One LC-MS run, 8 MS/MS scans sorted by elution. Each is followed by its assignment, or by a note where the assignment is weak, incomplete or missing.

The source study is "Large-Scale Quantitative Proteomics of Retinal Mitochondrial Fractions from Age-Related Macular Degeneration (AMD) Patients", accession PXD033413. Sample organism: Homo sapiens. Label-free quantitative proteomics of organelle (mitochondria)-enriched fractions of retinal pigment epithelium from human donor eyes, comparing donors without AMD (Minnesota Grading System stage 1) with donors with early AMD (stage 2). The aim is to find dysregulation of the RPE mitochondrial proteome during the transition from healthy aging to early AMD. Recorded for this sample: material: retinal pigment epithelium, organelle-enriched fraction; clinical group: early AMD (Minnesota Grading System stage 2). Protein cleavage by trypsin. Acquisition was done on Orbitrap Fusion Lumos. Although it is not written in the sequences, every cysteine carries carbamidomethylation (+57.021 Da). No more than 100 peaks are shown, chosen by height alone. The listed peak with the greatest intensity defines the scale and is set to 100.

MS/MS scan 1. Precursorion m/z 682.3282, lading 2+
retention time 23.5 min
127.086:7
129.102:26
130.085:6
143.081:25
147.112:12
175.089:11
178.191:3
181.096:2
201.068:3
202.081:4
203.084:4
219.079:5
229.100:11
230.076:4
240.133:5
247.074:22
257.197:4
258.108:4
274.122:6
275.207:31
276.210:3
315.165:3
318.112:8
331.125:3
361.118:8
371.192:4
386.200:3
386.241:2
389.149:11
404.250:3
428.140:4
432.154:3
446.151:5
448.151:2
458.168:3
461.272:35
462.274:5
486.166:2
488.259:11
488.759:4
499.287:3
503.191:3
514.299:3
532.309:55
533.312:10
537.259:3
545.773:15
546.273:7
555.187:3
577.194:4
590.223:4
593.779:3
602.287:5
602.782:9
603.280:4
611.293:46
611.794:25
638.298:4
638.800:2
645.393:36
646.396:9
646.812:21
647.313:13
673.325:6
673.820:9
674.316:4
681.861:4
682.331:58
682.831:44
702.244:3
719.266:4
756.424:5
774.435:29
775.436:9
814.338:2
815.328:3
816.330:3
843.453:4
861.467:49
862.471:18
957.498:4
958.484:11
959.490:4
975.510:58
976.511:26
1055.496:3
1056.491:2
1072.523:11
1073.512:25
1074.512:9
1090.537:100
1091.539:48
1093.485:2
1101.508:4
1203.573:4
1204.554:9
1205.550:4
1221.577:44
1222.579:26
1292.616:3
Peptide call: AAMDNSEIAGEKK - very strong
Calculated monoisotopic mass: 1362.6449 Da | Matched intensity: 94% | Cleavages seen: 12 of 12 | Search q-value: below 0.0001 | Organism: Homo sapiens
What each peak is: y1-H2O+ 129.102 | y1-NH3+ 130.085 | b2+ 143.081 | y1+ 147.112 | int AM-CO 175.089 | int NS 202.081 | int AM 203.084 | int MD-CO 219.079 | int DN 230.076 | int MD 247.074 | y2-H2O+ 257.197 | int AGE 258.108 | b3+ 274.122 | y2+ 275.207 | y2+ 13C 276.210 | int GEK 315.165 | int AMD 318.112 | int NSE 331.125 | int MDN 361.118 | int EIAG 371.192 | y3-H2O+ 386.241 | b4+ 389.149 | y3+ 404.250 | int AMDN 432.154 | int DNSE 446.151 | int MDNS 448.151 | y4+ 461.272 | y4+ 13C 462.274 | b5-NH3+ 486.166 | y9++ 488.259 | y9++ 13C 488.759 | b5+ 503.191 | y5-H2O+ 514.299 | y5+ 532.309 | y5+ 13C 533.312 | y10-NH3++ 537.259 | y10++ 545.773 | y10++ 13C 546.273 | b6+ 590.223 | y11-H2O++ 602.287 | y11-NH3++ 602.782 | y11-NH3++ 13C 603.280 | y11++ 611.293 | y11++ 13C 611.794 | y12-NH3++ 638.298 | y12-NH3++ 13C 638.800 | y6+ 645.393 | y6+ 13C 646.396 | y12++ 646.812 | y12++ 13C 647.313 | p-H2O++ 673.325 | p-NH3++ 673.820 | p-NH3++ 13C 674.316 | p++ 682.331 | p++ 13C 682.831 | b7-NH3+ 702.244 | b7+ 719.266 | y7-H2O+ 756.424 | y7+ 774.435 | y7+ 13C 775.436 | b8-H2O+ 814.338 | b8-NH3+ 815.328 | y8-H2O+ 843.453 | y8+ 861.467 | y8+ 13C 862.471 | y9-H2O+ 957.498 | y9-NH3+ 958.484 | y9-NH3+ 13C 959.490 | y9+ 975.510 | y9+ 13C 976.511 | y10-H2O+ 1072.523 | y10-NH3+ 1073.512 | y10-NH3+ 13C 1074.512 | y10+ 1090.537 | y10+ 13C 1091.539 | y11-H2O+ 1203.573 | y11-NH3+ 1204.554 | y11-NH3+ 13C 1205.550 | y11+ 1221.577 | y11+ 13C 1222.579 | y12+ 1292.616

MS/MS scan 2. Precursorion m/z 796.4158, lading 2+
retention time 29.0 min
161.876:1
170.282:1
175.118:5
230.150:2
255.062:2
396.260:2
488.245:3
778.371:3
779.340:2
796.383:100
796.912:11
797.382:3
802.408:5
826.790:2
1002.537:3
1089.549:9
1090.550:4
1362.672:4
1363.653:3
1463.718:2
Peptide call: KTSSVSSISQVSPER - very strong
Calculated monoisotopic mass: 1590.8213 Da | Matched intensity: 21% | Cleavages seen: 7 of 14 | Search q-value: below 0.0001 | Organism: Homo sapiens
What each peak is: y1+ 175.118 | b2+ 230.150 | y4+ 488.245 | y7+ 802.408 | y9+ 1002.537 | y10+ 1089.549 | y10+ 13C 1090.550 | y13+ 1362.672 | y14+ 1463.718

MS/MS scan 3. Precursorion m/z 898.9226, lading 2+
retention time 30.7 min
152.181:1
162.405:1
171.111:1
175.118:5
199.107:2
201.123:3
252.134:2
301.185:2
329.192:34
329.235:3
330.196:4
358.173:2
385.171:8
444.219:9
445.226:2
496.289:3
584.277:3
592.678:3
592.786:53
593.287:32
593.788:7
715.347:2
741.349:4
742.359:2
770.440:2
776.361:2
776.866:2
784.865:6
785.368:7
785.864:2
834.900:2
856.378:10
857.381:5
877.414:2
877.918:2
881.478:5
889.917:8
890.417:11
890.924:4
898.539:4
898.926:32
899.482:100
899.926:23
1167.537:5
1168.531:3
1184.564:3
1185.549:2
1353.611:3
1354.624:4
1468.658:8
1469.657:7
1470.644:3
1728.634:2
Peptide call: EVPTADPTGVDRDDGPR - strong
Calculated monoisotopic mass: 1795.8337 Da | Matched intensity: 58% | Cleavages seen: 6 of 16 | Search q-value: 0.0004 | Organism: Homo sapiens
What each peak is: int PT-CO 171.111 | y1+ 175.118 | int PT 199.107 | a2+ 201.123 | y3+ 329.192 | y3+ 13C 330.196 | int PTAD 385.171 | y4+ 444.219 | y4+ 13C 445.226 | y11-NH3++ 584.277 | y11++ 592.786 | y11++ 13C 593.287 | y11++ 13C2 593.788 | y6+ 715.347 | y15-NH3++ 776.361 | y15-NH3++ 13C 776.866 | y15++ 784.865 | y15++ 13C 785.368 | y15++ 13C2 785.864 | p-H2O++ 889.917 | p-NH3++ 890.417 | p-NH3++ 13C 890.924 | p++ 898.926 | y11-NH3+ 1167.537 | y11-NH3+ 13C 1168.531 | y11+ 1184.564 | b14+ 1468.658 | b14+ 13C 1469.657

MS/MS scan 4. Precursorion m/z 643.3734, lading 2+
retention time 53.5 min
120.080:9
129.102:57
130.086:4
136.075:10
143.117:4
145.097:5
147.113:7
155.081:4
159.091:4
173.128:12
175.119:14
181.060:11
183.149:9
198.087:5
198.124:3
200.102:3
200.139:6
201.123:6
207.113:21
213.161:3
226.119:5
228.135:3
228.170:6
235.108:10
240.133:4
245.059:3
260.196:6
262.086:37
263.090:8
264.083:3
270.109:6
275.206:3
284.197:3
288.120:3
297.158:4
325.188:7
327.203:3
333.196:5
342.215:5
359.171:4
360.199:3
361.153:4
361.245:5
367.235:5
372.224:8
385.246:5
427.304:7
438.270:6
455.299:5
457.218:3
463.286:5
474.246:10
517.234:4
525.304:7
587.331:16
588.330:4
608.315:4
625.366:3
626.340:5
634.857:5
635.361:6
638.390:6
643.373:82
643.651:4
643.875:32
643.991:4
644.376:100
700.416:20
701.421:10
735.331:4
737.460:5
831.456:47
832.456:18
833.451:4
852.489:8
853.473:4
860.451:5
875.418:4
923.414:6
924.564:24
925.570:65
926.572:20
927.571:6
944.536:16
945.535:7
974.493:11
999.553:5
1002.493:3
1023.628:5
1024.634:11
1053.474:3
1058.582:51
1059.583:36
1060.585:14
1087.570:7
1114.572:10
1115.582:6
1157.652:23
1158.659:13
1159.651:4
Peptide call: KVNIMLLNGQR - very strong
Calculated monoisotopic mass: 1284.7336 Da | Matched intensity: 41% | Cleavages seen: 9 of 10 | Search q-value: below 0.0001 | Organism: Homo sapiens
What each peak is: y1+ 175.119 | b2+ 228.170 | b3-NH3+ 325.188 | int VNI 327.203 | b3+ 342.215 | y3+ 360.199 | a4+ 427.304 | b4-NH3+ 438.270 | b4+ 455.299 | y4-NH3+ 457.218 | y4+ 474.246 | y5+ 587.331 | y5+ 13C 588.330 | p-NH3++ 634.857 | p-NH3++ 13C 635.361 | p++ 643.373 | p++ 13C 643.875 | y6+ 700.416 | y6+ 13C 701.421 | y7+ 831.456 | y7+ 13C 832.456 | y8+ 944.536 | y8+ 13C 945.535 | y9+ 1058.582 | y9+ 13C 1059.583 | y9+ 13C2 1060.585 | y10+ 1157.652 | y10+ 13C 1158.659
Likely interfering peptide: ATDFDVLSYKK [z=2] - y1+ 147.113 | y2+ 275.206 | b3+ 288.120 | y4+ 525.304 | y5+ 638.390 | y6+ 737.460 | y7+ 852.489 | y8+ 999.553

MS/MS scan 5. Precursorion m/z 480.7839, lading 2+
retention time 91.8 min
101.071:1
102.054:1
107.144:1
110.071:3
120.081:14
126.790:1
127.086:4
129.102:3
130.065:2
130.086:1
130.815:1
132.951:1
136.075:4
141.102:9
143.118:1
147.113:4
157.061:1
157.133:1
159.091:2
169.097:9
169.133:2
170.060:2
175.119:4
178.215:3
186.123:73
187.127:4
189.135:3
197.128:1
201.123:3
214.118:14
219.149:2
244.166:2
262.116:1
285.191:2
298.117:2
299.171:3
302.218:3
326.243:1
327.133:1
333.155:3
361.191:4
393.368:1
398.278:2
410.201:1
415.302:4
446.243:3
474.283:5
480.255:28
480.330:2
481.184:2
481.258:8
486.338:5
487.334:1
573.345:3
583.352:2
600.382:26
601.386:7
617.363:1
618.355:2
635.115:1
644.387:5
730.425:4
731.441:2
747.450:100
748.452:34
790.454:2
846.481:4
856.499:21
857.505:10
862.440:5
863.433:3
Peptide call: NVFPRSLK - moderate
What each peak is: Imm-F 120.081 | y1-H2O+ 129.102 | y1-NH3+ 130.086 | y1+ 147.113 | a2+ 186.123 | a2+ 13C 187.127 | int SL 201.123 | b2+ 214.118 | b3+ 361.191 | y5-NH3+ 583.352 | y5+ 600.382 | y5+ 13C 601.386 | y6-NH3+ 730.425 | y6+ 747.450 | y6+ 13C 748.452

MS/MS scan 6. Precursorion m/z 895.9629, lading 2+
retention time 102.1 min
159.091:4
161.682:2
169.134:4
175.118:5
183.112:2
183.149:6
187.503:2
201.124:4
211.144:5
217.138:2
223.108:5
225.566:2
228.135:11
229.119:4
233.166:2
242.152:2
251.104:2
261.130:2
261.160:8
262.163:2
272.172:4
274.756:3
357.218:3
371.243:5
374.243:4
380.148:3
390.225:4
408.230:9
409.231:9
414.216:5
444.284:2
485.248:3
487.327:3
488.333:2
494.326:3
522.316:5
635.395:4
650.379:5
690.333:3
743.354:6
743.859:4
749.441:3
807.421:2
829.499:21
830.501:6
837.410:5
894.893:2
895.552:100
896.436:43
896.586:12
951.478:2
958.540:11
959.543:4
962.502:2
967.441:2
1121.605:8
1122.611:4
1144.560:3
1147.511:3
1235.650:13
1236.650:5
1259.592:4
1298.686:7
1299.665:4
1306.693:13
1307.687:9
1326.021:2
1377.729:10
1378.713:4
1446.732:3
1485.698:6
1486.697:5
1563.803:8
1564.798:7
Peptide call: VQWAANYEPYVVVPR - very strong
Calculated monoisotopic mass: 1789.9152 Da | Matched intensity: 31% | Cleavages seen: 10 of 14 | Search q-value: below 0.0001 | Organism: Homo sapiens
What each peak is: Imm-W 159.091 | y1+ 175.118 | b2+ 228.135 | y2+ 272.172 | y3+ 371.243 | b3+ 414.216 | b4+ 485.248 | y7+ 829.499 | y7+ 13C 830.501 | y8+ 958.540 | y8+ 13C 959.543 | y9+ 1121.605 | y9+ 13C 1122.611 | y10+ 1235.650 | y10+ 13C 1236.650 | y11+ 1306.693 | y11+ 13C 1307.687 | y12+ 1377.729 | y13+ 1563.803 | y13+ 13C 1564.798

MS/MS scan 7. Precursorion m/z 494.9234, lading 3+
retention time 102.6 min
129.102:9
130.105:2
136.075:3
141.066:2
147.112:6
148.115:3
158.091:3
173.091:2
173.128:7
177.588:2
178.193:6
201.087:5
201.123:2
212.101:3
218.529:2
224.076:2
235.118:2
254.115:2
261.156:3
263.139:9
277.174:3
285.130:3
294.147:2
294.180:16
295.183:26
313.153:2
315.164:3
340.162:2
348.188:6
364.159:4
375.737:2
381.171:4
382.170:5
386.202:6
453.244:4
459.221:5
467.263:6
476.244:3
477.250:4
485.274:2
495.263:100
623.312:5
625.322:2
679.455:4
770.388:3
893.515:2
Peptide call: TVNAVVEFFQSNK - very strong
Calculated monoisotopic mass: 1481.7514 Da | Matched intensity: 23% | Cleavages seen: 10 of 12 | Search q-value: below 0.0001 | Organism: Homo sapiens
What each peak is: y1-H2O+ 129.102 | y1-H2O+ 13C 130.105 | y1+ 147.112 | a2+ 173.128 | b2+ 201.123 | y2+ 261.156 | b3+ 315.164 | y3+ 348.188 | b4+ 386.202 | y4-NH3+ 459.221 | b5-H2O+ 467.263 | y4+ 476.244 | b5+ 485.274 | y5+ 623.312 | y6+ 770.388

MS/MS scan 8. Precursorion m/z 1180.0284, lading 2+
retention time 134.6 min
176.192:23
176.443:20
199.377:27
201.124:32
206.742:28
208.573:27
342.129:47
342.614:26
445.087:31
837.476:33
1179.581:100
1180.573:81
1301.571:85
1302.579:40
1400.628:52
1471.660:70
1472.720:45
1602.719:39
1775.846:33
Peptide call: SLGTPEDGMAVCMFMQNTLTR - strong
Calculated monoisotopic mass: 2358.0476 Da | Matched intensity: 44% | Cleavages seen: 5 of 20 | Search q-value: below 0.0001 | Organism: Homo sapiens
What each peak is: b2+ 201.124 | int PED 342.129 | y10+ 1301.571 | y10+ 13C 1302.579 | y11+ 1400.628 | y12+ 1471.660 | y13+ 1602.719